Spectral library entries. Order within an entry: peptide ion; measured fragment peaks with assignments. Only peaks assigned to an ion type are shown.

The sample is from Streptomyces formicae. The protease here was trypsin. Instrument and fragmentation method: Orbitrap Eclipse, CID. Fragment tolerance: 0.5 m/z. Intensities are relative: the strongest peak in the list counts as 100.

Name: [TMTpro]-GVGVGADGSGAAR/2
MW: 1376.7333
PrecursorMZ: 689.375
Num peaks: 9
518.30 97 y6 or b3
615.24 12 y7-H2O
617.38 22 b4
680.51 100 precursor-H2O++
761.35 13 y9
860.46 89 y10
917.52 22 b8 or y11
1203.61 14 b12
1204.58 8 b12 isotope
Probability: 0.95